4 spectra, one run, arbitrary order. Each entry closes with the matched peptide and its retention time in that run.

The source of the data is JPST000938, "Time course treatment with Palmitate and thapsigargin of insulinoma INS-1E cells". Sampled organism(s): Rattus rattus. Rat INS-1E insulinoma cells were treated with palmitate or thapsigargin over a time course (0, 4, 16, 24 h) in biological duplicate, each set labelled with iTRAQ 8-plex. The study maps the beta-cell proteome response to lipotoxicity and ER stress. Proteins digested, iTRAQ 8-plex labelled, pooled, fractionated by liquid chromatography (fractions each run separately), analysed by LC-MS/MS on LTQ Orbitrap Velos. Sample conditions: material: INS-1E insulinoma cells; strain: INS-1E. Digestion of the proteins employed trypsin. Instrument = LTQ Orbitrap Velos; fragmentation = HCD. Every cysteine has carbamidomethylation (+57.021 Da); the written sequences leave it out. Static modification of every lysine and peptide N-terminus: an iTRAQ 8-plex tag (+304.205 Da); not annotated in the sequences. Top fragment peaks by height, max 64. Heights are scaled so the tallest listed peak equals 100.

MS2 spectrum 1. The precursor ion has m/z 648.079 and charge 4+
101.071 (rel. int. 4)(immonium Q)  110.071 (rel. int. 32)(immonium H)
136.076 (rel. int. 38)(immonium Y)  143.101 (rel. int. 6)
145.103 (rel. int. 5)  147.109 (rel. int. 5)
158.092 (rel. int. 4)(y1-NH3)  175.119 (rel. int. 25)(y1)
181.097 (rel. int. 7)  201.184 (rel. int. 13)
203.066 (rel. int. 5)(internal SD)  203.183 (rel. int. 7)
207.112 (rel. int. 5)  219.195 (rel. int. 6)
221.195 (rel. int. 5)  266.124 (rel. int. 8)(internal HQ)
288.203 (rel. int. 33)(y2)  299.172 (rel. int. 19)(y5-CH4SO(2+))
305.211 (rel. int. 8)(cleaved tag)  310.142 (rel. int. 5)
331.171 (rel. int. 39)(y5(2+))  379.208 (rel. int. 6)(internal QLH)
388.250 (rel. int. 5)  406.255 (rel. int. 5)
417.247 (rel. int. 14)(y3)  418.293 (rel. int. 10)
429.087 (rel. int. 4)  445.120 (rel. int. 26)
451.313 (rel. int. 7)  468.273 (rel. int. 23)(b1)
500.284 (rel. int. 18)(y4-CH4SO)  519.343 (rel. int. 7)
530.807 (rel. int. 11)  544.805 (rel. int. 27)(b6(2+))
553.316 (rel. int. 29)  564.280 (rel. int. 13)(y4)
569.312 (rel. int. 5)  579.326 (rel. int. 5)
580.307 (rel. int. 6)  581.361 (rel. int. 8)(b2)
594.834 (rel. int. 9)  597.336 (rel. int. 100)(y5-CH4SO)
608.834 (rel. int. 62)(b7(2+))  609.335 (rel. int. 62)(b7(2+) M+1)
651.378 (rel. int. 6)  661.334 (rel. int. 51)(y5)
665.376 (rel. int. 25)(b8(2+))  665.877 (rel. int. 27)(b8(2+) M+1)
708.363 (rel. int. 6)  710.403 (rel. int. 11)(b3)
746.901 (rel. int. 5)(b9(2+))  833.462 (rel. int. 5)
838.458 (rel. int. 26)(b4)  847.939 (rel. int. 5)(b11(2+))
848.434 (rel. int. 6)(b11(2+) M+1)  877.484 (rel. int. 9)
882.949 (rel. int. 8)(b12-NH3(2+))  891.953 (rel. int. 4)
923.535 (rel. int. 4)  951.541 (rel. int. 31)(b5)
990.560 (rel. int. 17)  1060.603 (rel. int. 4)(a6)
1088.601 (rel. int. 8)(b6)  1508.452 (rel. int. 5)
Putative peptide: YLEQLHQLYSDSFPM(ox)ELR
Confidence: very high
tR = 60.5 min

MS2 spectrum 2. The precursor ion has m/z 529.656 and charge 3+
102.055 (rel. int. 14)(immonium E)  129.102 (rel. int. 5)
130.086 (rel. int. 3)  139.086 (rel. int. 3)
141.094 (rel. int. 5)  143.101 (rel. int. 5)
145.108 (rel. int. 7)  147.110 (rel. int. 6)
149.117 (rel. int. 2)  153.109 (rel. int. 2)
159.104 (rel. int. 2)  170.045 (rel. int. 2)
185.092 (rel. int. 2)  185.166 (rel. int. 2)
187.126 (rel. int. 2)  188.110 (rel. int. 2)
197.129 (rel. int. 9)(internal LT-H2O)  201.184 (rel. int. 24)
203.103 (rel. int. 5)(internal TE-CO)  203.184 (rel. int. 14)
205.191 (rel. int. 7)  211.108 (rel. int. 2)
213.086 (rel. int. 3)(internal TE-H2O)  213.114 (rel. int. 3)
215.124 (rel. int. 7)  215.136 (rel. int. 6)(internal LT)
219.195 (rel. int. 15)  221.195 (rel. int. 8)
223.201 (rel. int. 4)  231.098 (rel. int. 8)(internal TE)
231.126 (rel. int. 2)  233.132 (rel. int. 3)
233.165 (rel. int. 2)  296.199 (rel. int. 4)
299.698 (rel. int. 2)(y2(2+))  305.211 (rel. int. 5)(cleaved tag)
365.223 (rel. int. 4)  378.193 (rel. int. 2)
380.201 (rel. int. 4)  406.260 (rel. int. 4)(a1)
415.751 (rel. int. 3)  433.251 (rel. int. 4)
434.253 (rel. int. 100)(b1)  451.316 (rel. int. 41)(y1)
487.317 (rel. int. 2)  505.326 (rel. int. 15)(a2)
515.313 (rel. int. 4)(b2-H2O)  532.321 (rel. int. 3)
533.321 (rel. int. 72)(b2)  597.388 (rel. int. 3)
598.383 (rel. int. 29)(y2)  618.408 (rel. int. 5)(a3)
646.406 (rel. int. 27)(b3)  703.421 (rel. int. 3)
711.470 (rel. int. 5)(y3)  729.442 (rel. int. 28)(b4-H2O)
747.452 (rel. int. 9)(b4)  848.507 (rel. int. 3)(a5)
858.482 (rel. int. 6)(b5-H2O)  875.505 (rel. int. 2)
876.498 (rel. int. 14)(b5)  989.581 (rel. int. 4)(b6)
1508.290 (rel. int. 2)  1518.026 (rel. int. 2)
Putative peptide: EVLTEIFK
Confidence: very high
tR = 55.4 min

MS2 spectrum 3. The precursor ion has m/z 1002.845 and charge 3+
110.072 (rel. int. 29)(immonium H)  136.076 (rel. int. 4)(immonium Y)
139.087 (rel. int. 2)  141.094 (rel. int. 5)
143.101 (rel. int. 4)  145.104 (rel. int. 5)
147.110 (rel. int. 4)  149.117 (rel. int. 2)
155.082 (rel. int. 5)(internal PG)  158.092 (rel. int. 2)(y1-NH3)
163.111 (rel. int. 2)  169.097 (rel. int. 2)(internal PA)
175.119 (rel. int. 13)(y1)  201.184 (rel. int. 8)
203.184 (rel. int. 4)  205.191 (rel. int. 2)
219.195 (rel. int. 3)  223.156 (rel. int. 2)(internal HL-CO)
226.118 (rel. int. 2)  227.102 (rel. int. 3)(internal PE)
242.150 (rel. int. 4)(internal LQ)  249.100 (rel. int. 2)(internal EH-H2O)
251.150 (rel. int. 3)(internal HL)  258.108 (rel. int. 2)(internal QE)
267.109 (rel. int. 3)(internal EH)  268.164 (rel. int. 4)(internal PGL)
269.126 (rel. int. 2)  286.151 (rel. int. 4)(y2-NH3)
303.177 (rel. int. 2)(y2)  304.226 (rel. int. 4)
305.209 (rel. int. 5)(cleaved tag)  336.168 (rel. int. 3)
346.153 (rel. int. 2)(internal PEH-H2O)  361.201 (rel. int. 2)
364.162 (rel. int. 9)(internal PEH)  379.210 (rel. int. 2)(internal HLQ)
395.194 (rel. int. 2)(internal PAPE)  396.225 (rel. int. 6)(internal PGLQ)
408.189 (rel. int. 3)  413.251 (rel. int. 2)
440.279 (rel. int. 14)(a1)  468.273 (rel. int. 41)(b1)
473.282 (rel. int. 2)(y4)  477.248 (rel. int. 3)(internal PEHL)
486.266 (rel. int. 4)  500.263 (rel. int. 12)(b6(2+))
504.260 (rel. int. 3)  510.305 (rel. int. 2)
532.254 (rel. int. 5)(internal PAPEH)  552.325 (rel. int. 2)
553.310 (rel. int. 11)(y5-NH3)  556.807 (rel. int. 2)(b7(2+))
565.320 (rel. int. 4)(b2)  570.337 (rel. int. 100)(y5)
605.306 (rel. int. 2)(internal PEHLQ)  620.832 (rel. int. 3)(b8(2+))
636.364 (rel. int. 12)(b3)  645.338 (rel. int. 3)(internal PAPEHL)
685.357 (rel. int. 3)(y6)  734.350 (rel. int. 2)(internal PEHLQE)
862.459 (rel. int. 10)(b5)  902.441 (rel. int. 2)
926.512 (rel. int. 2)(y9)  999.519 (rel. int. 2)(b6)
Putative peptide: YPAPEHLQEYNSVFTGALDPGLQR
Confidence: very high
tR = 54.1 min

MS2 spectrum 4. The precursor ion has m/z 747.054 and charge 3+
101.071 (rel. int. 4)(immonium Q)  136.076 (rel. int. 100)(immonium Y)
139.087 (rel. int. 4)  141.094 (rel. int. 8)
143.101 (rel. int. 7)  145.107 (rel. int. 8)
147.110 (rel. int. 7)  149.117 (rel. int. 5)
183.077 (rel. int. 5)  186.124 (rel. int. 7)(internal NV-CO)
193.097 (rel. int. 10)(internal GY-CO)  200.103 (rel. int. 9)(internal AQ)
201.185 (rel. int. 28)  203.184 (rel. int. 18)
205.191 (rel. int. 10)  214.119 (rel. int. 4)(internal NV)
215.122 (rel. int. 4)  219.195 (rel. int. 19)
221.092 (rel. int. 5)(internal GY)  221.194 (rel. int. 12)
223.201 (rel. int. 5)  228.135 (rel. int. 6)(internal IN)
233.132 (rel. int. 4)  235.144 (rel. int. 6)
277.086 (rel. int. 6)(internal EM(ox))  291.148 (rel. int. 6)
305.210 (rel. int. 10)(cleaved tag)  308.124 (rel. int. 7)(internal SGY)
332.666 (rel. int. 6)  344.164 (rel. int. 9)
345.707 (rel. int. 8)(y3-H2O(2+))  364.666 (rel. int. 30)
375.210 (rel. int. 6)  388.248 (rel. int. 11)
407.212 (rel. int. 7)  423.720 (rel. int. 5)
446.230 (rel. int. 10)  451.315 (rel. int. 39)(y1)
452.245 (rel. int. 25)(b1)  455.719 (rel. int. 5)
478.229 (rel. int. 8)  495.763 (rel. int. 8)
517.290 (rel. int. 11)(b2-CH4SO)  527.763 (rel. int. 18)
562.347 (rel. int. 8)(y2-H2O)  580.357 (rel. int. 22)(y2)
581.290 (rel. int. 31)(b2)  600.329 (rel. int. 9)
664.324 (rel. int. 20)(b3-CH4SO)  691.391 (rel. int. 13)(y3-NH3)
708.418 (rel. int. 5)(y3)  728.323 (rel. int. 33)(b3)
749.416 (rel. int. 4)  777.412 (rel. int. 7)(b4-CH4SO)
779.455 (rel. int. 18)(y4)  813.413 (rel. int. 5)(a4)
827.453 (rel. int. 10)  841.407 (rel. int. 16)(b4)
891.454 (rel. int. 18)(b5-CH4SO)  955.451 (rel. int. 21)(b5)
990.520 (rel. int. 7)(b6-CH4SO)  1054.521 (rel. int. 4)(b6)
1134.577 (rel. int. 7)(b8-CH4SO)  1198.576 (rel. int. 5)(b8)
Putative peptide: M(ox)EM(ox)INVSGYVAQEK
Confidence: very high
tR = 42.7 min